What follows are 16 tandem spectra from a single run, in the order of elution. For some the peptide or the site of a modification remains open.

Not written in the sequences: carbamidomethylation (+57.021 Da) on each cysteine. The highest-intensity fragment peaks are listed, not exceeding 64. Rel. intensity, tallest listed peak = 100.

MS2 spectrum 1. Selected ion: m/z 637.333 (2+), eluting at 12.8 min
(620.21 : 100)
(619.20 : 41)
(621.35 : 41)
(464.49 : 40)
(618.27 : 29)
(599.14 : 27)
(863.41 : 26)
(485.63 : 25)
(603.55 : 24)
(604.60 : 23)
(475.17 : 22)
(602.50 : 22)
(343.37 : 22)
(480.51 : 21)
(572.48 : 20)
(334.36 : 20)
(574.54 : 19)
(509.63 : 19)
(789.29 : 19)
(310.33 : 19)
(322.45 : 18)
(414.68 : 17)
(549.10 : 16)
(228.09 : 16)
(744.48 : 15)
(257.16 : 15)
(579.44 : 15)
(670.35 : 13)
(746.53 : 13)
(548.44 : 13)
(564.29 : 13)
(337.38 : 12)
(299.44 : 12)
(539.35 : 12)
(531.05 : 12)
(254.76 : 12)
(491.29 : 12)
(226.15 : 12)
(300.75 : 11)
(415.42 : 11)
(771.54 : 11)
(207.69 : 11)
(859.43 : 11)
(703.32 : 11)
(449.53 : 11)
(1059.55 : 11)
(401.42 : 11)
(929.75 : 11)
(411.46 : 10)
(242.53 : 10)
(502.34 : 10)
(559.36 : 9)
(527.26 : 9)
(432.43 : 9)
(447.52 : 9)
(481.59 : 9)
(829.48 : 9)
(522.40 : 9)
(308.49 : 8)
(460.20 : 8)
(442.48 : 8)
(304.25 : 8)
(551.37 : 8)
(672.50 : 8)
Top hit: not identified

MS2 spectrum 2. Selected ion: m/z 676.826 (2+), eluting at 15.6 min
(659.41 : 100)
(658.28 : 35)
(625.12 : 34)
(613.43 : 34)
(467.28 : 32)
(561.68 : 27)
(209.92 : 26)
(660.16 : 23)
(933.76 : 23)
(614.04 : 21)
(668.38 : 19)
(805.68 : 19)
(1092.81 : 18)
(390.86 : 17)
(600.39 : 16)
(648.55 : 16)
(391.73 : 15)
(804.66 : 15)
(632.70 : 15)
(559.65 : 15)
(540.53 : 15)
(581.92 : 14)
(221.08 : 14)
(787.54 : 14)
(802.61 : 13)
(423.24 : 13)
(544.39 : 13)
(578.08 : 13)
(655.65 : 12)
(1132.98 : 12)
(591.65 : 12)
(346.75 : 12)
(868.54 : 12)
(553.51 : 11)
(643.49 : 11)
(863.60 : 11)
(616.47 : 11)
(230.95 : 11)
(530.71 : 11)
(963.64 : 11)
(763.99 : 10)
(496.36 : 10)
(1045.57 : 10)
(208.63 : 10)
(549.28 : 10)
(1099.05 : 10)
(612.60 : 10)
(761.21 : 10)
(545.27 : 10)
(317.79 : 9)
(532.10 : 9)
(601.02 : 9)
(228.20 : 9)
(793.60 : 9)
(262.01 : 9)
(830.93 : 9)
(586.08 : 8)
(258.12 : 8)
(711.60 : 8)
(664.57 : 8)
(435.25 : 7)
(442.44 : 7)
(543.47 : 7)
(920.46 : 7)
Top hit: GAAGYEKDVAESR
Estimated probability: 0.70
Runners-up: none
Fragment matches:
561.68  y(5)
804.66  y(7)
933.76  y(8)
467.28  y(8)++
648.55  y(12)++
543.47  y(5)-H2O
544.39  y(5)-NH3
659.41  b(7)-H2O or y(6)-NH3

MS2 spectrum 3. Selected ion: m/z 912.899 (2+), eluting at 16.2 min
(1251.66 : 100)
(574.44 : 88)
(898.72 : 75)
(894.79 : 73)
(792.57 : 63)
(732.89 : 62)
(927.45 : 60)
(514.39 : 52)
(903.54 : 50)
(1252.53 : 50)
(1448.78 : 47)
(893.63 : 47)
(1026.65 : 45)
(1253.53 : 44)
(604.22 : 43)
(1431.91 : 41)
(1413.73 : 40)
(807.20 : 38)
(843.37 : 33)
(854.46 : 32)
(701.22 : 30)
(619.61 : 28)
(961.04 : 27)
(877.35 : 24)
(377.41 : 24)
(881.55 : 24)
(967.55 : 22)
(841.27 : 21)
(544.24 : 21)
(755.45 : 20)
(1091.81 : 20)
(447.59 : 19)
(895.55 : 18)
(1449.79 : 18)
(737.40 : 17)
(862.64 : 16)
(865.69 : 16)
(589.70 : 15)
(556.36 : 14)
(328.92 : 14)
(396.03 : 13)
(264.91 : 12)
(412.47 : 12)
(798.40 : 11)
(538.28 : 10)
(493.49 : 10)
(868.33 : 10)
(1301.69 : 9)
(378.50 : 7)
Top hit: ESGSGRPGAQGPYGM(ox)PSSS
Estimated probability: 0.70
Runners-up: none
Fragment matches:
377.41  y(4)
841.27  y(8)
898.72  y(9)
1026.65  y(10)
1251.66  y(13)
732.89  y(15)++
574.44  b(6)
927.45  b(10)
1301.69  b(14)
1448.78  b(15)
556.36  b(6)-H2O
967.55  b(11)-NH3
903.54  prec-H2O++
378.50  y(4) iso1
1252.53  y(13) iso1
1449.79  b(15) iso1

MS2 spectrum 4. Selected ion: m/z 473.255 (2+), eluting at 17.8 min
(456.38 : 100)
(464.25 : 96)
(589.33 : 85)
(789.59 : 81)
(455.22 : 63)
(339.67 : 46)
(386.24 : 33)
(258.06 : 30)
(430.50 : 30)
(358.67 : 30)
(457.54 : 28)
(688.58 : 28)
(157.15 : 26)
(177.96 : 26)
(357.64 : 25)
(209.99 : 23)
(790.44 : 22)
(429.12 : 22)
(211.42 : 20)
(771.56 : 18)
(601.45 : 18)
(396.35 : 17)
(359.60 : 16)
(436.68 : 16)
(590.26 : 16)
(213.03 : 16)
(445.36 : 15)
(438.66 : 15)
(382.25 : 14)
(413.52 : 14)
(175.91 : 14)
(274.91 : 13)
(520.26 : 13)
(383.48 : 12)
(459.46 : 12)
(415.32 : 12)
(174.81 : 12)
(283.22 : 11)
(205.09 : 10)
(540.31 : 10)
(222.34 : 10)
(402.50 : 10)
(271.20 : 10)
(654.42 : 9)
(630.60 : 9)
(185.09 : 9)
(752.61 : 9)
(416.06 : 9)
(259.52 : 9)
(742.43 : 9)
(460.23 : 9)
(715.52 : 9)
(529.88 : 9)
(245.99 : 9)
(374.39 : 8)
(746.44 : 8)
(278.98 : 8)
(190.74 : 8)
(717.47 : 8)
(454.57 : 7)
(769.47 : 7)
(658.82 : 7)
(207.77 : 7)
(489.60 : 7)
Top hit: GVTVDEAVR
Estimated probability: 0.45
Runners-up: none
Fragment matches:
589.33  y(5)
688.58  y(6)
789.59  y(7)
157.15  b(2)
601.45  b(6)
771.56  b(8)
454.57  b(5)-H2O
654.42  b(7)-H2O
464.25  prec-H2O++
590.26  y(5) iso1
790.44  y(7) iso1

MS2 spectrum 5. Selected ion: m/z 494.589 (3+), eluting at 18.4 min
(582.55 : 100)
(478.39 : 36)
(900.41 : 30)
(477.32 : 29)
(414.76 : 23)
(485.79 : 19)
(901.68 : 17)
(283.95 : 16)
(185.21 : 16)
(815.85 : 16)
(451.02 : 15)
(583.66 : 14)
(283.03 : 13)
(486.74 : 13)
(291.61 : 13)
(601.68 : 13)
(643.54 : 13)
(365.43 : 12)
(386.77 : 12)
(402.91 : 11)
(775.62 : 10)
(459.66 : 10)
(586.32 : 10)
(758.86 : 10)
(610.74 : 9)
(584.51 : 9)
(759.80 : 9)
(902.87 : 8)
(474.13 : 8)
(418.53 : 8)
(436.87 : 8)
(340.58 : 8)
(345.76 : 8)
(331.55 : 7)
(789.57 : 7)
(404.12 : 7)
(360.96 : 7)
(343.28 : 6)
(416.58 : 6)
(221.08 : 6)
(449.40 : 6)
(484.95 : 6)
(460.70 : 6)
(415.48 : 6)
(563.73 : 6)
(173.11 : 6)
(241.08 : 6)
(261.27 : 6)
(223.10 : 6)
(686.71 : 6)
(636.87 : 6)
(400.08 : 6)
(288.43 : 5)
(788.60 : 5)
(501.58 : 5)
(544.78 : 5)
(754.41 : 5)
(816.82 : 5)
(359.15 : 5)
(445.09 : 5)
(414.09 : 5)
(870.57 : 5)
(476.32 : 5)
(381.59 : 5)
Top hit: LAADHYTQPAAAPR
Estimated probability: 0.70
Runners-up: none
Fragment matches:
343.28  y(3)
582.55  y(6)
185.21  b(2)
386.77  b(7)++
900.41  b(8)
451.02  b(8)++
754.41  b(7)-H2O
583.66  y(6) iso1

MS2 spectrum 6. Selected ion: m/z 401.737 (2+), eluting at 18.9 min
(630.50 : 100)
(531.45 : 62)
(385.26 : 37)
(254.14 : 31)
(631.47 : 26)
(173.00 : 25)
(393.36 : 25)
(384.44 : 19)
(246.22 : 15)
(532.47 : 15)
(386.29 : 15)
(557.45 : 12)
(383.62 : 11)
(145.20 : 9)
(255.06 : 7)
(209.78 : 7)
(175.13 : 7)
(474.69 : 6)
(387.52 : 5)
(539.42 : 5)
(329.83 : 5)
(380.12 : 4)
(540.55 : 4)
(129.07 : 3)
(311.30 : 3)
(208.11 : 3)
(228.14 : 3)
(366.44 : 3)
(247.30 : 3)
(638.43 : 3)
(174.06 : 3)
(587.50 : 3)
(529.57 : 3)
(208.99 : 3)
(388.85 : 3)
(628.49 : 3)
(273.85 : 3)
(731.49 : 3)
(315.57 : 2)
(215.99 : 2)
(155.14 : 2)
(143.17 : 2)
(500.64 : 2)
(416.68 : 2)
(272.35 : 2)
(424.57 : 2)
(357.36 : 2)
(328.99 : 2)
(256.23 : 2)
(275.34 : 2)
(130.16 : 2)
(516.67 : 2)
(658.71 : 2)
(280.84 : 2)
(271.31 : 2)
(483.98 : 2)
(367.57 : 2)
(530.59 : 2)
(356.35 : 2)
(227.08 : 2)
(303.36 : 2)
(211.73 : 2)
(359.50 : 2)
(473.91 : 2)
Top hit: ATVGLDVK
Estimated probability: 0.80
Runners-up: none
Fragment matches:
246.22  y(2)
531.45  y(5)
630.50  y(6)
731.49  y(7)
173.00  b(2)
272.35  b(3)
557.45  b(6)
155.14  b(2)-H2O
254.14  b(3)-H2O
311.30  b(4)-H2O
539.42  b(6)-H2O
638.43  b(7)-H2O
145.20  a(2)
532.47  y(5) iso1
631.47  y(6) iso1

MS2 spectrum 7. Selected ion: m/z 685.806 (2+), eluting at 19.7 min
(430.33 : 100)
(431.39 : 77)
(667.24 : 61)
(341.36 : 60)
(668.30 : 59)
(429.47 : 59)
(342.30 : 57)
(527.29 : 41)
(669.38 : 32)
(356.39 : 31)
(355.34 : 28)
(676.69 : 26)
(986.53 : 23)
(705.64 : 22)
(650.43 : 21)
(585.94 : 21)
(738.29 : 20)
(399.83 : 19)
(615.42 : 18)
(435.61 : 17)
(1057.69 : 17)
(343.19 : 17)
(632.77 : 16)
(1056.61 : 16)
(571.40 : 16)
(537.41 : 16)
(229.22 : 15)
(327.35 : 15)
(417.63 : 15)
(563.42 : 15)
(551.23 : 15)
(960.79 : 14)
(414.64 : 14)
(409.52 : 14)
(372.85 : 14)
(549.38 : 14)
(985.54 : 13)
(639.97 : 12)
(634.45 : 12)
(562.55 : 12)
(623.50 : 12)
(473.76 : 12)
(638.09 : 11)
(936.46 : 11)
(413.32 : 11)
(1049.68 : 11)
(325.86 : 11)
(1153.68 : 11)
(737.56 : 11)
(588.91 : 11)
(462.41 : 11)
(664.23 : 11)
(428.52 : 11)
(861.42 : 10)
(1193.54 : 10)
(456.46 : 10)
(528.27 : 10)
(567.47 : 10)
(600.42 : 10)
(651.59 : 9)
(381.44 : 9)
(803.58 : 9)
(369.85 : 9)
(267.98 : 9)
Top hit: TNVATM(ox)GENDFR
Estimated probability: 0.30
Runners-up: none
Fragment matches:
551.23  y(4)
985.54  y(8)
1056.61  y(9)
634.45  b(6)
676.69  prec-H2O++

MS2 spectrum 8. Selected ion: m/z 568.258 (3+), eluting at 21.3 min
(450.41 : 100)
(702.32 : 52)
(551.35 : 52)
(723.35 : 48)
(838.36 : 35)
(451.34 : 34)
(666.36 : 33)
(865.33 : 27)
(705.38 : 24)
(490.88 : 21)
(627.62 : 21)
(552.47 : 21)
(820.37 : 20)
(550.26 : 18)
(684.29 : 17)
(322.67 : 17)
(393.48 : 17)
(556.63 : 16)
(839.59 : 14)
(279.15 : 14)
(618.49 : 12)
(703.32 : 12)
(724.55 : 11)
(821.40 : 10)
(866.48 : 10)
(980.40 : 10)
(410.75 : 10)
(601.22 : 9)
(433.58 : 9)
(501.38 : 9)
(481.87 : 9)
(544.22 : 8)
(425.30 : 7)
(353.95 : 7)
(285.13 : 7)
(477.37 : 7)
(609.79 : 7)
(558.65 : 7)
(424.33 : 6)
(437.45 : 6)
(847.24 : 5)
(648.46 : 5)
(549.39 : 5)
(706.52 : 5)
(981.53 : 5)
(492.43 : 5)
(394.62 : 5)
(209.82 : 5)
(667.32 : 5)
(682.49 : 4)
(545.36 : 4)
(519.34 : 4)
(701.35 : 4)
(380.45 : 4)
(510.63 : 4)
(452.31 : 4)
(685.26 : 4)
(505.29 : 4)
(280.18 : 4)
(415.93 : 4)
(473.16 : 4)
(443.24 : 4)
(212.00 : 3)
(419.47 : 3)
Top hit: FHSATGTYDGDTGAFR
Estimated probability: 0.90
Runners-up: none
Fragment matches:
450.41  y(4)
551.35  y(5)
666.36  y(6)
723.35  y(7)
838.36  y(8)
501.38  y(9)++
285.13  b(2)
443.24  b(4)
544.22  b(5)
601.22  b(6)
702.32  b(7)
865.33  b(8)
433.58  b(8)++
980.40  b(9)
490.88  b(9)++
627.62  b(12)++
705.38  y(7)-H2O
820.37  y(8)-H2O
410.75  y(8)-H2O++
684.29  b(7)-H2O
481.87  b(9)-H2O++
618.49  b(12)-H2O++
451.34  y(4) iso1
552.47  y(5) iso1
667.32  y(6) iso1
685.26  b(7)-H2O iso1
703.32  b(7) iso1
706.52  y(7)-H2O iso1
821.40  y(8)-H2O iso1
866.48  b(8) iso1
981.53  b(9) iso1

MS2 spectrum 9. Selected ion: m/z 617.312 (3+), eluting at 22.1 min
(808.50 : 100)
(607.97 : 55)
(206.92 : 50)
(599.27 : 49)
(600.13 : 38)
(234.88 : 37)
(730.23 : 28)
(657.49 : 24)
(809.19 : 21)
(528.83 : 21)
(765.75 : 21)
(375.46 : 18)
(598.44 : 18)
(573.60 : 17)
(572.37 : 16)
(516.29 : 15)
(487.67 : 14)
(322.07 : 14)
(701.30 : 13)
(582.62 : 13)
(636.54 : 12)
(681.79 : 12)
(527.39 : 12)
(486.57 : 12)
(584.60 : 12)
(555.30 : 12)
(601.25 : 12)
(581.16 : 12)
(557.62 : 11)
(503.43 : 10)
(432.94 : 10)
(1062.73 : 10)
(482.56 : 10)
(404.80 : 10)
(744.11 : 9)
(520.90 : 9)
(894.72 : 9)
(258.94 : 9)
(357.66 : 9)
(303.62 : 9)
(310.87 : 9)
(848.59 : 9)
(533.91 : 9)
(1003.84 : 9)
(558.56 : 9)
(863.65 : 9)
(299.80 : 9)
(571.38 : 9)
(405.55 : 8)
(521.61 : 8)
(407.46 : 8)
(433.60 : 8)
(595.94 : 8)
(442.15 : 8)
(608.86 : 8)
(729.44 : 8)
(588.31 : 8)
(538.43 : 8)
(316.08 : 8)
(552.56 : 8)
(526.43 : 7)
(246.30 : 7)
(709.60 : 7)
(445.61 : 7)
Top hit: YASAGADWRTNPATQIK
Estimated probability: 0.65
Runners-up: none
Fragment matches:
657.49  y(6)
607.97  y(10)++
701.30  y(12)++
729.44  y(13)++
808.50  y(15)++
234.88  b(2)
322.07  b(3)
681.79  b(13)++
588.31  b(11)-H2O++
206.92  a(2)

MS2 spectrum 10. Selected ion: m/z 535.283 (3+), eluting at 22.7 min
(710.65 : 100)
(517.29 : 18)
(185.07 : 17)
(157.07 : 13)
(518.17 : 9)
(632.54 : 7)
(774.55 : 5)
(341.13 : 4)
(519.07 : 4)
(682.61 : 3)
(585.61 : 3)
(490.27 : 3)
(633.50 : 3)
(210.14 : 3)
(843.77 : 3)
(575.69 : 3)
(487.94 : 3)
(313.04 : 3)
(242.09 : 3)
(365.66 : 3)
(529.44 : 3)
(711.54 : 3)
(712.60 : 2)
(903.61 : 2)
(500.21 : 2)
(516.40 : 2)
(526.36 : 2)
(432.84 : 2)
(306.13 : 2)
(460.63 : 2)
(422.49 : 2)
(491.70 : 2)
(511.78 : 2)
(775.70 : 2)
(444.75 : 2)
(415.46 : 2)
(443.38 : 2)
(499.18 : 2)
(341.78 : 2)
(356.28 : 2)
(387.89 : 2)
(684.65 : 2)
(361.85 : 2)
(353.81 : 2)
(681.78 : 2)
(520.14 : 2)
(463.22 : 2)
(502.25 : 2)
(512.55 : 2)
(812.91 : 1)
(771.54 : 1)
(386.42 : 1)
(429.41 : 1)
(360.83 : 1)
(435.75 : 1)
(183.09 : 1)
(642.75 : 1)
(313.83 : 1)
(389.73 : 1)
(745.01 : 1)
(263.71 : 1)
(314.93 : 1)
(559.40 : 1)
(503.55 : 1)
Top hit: ALGVNFVEPSEDAKK
Estimated probability: 0.95
Runners-up: none
Fragment matches:
632.54  y(11)++
710.65  y(13)++
185.07  b(2)
242.09  b(3)
341.13  b(4)
157.07  a(2)

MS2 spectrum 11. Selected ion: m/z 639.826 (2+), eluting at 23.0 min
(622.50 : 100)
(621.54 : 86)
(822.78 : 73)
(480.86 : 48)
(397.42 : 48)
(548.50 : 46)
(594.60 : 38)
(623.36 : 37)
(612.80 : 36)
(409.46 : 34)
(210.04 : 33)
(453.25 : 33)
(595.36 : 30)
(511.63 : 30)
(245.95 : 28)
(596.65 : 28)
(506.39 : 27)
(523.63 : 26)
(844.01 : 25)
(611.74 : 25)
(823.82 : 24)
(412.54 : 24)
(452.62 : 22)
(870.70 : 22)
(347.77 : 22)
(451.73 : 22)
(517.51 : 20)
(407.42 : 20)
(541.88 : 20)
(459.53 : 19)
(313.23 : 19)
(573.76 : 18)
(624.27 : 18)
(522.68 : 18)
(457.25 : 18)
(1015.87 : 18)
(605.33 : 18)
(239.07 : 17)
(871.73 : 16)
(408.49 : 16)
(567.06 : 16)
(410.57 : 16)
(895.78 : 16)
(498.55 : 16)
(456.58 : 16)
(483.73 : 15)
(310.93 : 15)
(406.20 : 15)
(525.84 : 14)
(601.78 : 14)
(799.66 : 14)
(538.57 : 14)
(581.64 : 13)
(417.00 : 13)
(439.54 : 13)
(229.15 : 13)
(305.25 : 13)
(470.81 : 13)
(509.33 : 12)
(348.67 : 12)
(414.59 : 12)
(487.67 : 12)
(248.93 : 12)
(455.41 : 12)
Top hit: none found

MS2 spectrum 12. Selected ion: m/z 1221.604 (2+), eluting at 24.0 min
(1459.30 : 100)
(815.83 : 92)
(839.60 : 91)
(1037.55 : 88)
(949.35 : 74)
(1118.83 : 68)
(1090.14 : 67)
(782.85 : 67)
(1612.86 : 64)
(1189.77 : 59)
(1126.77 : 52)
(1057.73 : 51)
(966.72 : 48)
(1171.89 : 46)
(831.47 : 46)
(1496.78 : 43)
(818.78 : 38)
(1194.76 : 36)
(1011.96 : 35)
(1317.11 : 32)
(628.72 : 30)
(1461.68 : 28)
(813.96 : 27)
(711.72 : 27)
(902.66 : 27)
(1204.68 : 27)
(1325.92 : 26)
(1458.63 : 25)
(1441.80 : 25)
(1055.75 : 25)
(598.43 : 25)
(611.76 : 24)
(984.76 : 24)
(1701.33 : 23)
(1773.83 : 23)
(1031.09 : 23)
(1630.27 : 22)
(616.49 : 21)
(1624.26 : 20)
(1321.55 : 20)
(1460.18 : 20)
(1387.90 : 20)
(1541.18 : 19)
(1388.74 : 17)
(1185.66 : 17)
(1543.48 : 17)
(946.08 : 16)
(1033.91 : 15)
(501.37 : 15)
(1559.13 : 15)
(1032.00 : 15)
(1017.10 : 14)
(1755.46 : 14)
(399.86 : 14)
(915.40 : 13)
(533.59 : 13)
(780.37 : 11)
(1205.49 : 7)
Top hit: DSAAAAQQAAVAAQASGAAQSEAAVAR
Estimated probability: 0.90
Runners-up: none
Fragment matches:
616.49  y(6)
831.47  y(8)
902.66  y(9)
1317.11  y(14)
1387.90  y(15)
984.76  b(11)
1055.75  b(12)
1126.77  b(13)
1325.92  b(15)
598.43  b(7)-NH3
966.72  b(11)-H2O
1037.55  b(12)-H2O
1441.80  y(16)-NH3 or a(17)
1388.74  y(15) iso1

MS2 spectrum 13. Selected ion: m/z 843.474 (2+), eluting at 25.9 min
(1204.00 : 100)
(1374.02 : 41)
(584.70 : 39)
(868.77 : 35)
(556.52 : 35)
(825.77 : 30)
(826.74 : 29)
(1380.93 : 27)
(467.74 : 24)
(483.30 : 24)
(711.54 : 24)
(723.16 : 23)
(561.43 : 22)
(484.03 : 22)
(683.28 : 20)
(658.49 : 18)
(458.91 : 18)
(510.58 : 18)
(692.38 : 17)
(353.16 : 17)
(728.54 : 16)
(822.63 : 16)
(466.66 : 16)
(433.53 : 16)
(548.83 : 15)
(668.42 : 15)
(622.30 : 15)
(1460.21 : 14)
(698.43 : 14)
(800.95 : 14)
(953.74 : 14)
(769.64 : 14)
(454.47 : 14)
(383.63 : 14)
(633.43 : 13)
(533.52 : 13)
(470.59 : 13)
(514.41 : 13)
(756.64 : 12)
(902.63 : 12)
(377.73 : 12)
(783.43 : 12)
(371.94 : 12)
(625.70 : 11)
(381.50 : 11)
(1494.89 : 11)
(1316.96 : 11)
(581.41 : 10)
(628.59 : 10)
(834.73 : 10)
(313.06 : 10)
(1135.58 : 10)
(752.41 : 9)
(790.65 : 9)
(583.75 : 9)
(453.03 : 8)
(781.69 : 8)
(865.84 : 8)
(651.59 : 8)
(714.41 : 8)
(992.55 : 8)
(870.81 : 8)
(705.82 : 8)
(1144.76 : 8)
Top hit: AAVAGLPNQYATAALVR
Estimated probability: 0.25
Runners-up: none
Fragment matches:
992.55  y(9)
1204.00  y(11)
1316.96  y(12)
1374.02  y(13)
723.16  y(14)++
483.30  b(6)
822.63  b(9)
1494.89  b(16)-NH3
834.73  prec-H2O++

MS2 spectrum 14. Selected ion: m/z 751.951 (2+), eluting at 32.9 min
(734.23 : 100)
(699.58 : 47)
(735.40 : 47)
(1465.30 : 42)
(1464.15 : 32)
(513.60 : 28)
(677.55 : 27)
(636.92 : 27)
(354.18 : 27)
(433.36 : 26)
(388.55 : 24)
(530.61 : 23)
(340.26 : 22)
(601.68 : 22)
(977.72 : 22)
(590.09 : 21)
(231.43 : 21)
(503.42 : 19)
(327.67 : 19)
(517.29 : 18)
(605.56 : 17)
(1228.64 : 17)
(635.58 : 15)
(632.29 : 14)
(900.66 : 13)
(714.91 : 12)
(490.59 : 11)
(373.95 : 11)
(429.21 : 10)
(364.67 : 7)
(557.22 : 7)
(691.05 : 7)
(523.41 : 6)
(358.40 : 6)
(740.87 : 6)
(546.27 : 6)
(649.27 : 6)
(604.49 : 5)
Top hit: no reliable match

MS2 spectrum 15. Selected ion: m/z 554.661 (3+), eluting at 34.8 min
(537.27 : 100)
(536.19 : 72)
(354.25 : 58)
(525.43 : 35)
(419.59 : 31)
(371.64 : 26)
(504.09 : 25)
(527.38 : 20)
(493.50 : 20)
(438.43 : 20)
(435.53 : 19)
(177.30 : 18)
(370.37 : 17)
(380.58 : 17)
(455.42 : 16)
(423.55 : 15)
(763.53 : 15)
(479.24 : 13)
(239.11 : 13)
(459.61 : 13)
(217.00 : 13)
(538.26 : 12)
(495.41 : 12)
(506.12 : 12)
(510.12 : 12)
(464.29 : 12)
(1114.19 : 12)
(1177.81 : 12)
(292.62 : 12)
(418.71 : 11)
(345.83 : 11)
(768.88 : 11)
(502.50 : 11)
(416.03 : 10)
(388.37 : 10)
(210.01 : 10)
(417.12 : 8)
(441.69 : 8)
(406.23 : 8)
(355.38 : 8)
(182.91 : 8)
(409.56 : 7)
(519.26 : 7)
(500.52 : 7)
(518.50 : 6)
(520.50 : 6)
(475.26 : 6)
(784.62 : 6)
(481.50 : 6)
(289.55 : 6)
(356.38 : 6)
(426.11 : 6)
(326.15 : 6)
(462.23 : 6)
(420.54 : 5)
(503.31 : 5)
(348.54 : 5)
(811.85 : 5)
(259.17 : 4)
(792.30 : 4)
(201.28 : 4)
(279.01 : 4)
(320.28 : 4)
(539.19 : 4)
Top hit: none found

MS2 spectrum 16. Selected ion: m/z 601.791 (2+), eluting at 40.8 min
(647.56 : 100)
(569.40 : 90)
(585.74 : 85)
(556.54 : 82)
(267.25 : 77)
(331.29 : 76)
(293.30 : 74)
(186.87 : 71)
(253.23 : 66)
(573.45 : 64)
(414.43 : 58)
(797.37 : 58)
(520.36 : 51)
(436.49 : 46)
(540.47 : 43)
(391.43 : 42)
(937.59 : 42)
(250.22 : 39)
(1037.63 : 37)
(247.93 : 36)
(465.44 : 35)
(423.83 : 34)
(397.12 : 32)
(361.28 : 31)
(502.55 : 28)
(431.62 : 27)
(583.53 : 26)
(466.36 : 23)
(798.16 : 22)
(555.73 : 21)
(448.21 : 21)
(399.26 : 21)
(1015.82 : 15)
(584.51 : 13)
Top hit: no reliable match

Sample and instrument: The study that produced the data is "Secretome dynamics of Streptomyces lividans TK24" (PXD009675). Sample source (organism): Streptomyces lividans TK24. The sample: strain: TK24; material: culture supernatant (secretome); medium: minimal medium; time: late-log exponential phase; method: in-solution digestion. Proteolysis was carried out with trypsin. Peptides were fragmented with CID. Low-resolution MS/MS; allow 0.5 m/z on fragment masses.